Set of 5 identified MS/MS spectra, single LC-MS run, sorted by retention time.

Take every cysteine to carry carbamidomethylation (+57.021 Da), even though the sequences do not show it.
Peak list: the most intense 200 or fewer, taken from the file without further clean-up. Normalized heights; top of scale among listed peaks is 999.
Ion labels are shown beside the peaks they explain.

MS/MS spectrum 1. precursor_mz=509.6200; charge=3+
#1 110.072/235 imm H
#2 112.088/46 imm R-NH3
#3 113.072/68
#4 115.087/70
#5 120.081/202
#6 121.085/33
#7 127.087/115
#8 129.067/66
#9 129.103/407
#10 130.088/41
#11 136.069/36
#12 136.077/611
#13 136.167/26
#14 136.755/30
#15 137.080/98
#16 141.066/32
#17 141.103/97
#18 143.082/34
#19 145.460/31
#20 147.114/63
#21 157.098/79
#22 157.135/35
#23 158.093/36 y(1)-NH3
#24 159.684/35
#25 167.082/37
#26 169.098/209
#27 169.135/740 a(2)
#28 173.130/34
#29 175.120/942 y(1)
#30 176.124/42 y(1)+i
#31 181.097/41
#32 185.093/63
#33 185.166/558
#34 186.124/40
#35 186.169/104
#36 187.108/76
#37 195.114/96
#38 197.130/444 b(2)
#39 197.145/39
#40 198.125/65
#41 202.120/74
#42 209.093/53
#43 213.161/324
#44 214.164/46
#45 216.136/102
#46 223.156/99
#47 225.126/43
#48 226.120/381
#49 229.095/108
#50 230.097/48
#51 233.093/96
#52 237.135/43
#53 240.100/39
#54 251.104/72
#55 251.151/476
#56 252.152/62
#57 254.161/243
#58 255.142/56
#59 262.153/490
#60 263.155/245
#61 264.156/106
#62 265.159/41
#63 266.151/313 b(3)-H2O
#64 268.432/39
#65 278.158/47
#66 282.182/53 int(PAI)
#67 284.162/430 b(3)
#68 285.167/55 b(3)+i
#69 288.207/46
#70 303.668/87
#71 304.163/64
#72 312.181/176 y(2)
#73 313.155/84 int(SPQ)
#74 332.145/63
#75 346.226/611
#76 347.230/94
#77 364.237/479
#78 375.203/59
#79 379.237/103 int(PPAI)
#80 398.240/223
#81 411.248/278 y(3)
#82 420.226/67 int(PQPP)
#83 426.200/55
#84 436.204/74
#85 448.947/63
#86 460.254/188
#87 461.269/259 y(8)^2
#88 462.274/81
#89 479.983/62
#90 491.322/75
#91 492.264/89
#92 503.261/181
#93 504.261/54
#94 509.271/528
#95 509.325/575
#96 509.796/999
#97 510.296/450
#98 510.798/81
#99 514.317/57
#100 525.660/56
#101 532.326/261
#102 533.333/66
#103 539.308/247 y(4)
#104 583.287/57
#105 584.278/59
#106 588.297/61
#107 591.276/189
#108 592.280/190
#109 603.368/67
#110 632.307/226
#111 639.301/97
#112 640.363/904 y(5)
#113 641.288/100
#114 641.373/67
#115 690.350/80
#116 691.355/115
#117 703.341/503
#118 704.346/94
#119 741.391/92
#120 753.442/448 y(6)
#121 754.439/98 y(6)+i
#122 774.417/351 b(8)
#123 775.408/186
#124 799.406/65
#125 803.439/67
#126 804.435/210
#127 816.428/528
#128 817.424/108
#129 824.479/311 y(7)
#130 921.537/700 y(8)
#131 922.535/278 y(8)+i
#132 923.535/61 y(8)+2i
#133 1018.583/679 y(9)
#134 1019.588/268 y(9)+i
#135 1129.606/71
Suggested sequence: PVSPQPPAITQVHR (99%)
Molecular formula: C68H111N21O19; Calculated monoisotopic mass: 1525.8365 Da; Mass error: +1.1 ppm

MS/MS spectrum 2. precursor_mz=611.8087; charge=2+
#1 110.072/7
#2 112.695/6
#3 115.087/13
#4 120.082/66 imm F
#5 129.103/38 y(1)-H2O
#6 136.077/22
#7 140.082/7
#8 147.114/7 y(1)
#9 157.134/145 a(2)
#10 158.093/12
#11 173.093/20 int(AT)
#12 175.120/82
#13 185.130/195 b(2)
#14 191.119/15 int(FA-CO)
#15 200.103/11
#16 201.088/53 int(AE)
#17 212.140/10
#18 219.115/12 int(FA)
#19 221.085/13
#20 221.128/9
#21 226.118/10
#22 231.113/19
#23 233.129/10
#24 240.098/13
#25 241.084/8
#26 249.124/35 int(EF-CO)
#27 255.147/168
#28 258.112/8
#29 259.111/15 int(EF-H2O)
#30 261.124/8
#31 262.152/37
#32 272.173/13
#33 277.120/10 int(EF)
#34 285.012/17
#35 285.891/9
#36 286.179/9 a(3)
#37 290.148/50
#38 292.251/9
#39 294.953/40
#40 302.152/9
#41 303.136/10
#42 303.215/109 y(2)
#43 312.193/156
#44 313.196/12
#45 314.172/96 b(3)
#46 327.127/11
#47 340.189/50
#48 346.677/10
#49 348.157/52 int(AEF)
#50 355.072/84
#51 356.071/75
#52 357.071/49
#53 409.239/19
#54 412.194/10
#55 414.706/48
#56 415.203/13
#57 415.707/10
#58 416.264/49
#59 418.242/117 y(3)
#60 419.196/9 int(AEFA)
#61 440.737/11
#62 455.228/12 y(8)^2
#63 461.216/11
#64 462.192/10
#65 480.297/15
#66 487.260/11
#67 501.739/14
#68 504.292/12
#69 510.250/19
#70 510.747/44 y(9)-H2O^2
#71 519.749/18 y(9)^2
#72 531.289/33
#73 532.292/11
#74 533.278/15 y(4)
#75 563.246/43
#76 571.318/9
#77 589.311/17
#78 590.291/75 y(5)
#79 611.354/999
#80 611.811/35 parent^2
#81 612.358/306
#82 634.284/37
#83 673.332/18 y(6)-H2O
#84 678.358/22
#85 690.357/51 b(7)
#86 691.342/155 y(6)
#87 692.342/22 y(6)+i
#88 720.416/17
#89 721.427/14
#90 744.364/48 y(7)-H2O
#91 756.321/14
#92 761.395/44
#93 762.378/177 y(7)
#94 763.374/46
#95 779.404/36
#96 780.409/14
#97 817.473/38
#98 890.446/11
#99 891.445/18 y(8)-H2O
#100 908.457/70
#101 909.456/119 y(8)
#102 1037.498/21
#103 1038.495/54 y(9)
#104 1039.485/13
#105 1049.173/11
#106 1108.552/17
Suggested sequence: LAEFATGN[+0.9840]DRK (99%)
Molecular formula: C52H83N15O19; Calculated monoisotopic mass: 1221.5990 Da; Mass error: +3.2 ppm

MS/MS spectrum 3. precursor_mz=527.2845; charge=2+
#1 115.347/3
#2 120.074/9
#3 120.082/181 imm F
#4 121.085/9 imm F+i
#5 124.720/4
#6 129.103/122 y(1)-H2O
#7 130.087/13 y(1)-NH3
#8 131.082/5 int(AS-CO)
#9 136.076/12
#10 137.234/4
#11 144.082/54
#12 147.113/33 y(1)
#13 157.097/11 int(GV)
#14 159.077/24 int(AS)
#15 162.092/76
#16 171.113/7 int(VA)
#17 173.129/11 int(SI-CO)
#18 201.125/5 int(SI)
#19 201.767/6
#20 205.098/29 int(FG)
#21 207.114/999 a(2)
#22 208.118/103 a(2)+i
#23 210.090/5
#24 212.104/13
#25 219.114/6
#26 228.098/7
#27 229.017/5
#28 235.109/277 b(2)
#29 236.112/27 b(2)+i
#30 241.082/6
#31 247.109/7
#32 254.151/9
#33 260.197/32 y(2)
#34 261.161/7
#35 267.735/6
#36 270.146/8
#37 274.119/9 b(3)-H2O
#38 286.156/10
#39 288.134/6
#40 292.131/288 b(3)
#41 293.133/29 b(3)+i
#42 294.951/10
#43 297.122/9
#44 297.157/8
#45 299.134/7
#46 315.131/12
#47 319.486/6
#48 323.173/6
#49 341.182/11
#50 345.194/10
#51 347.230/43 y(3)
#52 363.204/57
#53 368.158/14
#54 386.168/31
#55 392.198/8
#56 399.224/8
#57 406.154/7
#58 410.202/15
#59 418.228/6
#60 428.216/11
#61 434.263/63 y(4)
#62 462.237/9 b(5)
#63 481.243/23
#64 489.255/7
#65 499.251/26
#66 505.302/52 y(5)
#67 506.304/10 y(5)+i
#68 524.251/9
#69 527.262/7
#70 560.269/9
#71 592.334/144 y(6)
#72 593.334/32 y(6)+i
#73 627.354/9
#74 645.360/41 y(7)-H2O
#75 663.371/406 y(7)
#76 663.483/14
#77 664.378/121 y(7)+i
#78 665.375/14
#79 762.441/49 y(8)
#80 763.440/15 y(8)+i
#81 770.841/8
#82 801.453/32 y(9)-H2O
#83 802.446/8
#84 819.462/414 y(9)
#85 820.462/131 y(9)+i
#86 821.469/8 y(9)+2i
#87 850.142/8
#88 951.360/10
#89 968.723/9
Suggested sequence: SFGVASASSIK (99%)
Molecular formula: C46H76N12O16; Calculated monoisotopic mass: 1052.5502 Da; Mass error: +4.0 ppm

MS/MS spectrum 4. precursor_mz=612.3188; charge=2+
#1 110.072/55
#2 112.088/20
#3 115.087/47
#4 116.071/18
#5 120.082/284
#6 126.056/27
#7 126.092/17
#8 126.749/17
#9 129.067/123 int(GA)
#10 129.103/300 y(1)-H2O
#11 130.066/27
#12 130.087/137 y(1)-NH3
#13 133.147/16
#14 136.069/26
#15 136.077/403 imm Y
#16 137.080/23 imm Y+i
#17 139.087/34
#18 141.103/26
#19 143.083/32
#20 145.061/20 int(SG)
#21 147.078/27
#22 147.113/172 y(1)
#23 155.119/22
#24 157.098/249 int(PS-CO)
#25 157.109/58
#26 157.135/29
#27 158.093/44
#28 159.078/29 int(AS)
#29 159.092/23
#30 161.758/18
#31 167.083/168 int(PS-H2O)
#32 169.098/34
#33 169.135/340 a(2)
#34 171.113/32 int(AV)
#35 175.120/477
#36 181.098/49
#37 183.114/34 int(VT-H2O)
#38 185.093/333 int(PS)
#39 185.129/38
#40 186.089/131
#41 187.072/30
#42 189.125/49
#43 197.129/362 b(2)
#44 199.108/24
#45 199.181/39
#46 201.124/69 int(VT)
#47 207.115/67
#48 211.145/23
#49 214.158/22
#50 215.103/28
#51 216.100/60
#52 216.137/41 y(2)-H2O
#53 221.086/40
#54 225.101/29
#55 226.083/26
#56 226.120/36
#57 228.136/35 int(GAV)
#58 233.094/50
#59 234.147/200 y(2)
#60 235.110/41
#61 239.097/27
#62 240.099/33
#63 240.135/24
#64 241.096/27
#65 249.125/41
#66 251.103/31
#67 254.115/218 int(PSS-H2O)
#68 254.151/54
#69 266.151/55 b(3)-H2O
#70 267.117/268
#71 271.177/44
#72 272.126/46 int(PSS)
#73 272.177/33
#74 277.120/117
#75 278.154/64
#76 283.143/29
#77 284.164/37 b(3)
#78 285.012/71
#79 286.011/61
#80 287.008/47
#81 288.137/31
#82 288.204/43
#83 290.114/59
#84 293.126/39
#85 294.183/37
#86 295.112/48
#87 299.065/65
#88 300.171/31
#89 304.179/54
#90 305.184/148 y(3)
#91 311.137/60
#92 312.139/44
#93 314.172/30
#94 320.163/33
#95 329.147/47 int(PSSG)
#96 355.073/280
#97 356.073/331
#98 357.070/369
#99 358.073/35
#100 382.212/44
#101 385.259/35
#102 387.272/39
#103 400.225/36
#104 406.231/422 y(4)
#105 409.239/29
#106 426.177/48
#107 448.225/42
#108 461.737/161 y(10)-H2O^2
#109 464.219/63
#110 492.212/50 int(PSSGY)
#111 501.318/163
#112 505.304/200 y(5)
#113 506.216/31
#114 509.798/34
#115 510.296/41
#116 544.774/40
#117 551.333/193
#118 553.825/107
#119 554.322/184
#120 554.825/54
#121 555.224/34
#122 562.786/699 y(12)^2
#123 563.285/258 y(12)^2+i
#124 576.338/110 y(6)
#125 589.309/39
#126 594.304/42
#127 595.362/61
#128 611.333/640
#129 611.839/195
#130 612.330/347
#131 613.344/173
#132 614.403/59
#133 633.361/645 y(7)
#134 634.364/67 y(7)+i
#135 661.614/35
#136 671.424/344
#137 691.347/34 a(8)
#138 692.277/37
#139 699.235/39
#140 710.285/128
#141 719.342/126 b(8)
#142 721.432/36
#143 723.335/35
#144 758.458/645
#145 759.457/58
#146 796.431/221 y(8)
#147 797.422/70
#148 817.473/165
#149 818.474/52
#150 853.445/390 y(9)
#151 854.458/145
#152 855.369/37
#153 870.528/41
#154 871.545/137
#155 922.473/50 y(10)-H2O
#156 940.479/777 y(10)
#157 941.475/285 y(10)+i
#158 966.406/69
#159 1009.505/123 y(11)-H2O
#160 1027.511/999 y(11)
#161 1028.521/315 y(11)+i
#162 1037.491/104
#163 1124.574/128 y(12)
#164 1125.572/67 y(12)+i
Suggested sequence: VPSSGYGAVTASK (99%)
Molecular formula: C53H86N14O19; Calculated monoisotopic mass: 1222.6194 Da; Mass error: +3.0 ppm

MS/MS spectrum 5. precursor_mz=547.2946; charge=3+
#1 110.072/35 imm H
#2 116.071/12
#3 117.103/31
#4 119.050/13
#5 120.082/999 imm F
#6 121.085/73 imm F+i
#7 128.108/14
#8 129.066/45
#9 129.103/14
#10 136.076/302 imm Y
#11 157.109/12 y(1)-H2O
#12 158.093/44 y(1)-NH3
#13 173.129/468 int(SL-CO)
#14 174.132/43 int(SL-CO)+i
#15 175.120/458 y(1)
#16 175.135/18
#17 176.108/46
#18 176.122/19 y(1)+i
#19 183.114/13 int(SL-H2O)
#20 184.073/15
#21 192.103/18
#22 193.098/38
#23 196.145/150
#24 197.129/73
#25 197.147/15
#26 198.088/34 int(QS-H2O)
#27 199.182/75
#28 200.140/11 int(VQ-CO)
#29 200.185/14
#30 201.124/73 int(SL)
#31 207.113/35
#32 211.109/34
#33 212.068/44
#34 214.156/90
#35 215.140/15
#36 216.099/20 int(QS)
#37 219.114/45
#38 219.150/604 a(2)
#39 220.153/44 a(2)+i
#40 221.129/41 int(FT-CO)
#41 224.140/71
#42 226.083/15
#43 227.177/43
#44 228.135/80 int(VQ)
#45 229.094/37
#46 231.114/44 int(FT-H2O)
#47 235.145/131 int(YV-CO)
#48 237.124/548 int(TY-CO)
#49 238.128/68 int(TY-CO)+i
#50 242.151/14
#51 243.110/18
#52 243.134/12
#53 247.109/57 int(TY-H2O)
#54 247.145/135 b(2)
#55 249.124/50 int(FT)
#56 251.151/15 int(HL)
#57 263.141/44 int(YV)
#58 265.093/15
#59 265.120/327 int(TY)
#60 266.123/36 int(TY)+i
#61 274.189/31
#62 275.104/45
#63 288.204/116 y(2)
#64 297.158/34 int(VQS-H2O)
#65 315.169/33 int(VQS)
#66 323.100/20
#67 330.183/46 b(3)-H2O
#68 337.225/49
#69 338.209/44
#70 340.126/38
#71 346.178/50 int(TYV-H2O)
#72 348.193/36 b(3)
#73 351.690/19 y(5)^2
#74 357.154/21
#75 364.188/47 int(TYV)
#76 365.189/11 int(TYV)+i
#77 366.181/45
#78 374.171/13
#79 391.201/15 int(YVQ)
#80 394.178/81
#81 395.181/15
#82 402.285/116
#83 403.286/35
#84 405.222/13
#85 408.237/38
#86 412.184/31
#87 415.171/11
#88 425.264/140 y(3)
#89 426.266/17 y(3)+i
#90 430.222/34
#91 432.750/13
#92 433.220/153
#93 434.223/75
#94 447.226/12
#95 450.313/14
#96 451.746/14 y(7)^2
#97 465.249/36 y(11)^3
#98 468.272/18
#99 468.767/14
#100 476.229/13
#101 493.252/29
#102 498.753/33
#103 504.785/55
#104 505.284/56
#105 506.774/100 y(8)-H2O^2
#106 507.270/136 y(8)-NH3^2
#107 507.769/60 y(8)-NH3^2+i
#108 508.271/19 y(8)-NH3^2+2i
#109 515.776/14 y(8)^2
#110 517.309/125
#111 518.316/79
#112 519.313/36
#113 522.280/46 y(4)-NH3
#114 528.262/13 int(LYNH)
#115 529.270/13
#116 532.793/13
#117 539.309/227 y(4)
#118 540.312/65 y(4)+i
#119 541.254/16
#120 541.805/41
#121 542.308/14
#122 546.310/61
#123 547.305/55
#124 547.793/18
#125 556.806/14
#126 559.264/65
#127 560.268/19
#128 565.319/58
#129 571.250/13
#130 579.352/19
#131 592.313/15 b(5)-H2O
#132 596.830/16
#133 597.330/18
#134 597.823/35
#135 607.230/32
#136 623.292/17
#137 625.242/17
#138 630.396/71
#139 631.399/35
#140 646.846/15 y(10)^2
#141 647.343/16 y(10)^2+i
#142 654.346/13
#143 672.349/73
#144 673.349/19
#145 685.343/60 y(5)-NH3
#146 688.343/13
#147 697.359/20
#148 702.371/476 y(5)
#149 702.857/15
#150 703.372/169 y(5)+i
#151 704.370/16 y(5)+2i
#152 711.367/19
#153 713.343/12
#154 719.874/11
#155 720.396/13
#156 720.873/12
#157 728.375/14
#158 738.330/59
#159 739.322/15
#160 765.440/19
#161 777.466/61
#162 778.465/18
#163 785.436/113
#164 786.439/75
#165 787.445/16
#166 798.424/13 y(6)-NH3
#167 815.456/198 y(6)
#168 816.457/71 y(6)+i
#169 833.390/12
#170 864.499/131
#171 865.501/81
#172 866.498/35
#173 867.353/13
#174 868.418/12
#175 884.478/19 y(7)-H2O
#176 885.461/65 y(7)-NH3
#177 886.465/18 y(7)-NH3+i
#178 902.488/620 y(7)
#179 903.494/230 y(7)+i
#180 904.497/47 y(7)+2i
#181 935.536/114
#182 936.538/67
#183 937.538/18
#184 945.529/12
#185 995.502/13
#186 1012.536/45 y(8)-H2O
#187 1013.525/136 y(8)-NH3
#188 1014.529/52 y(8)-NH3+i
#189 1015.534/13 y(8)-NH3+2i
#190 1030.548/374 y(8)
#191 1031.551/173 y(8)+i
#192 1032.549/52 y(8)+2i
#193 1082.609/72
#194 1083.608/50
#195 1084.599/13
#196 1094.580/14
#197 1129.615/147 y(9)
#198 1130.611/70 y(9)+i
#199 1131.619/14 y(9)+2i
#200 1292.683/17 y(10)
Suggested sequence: VFTYVQSLYNHLR (99%)
Molecular formula: C77H114N20O20; Calculated monoisotopic mass: 1638.8518 Da; Mass error: +6.2 ppm

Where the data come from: The analysed material came from Homo sapiens. How were the ions fragmented? By HCD.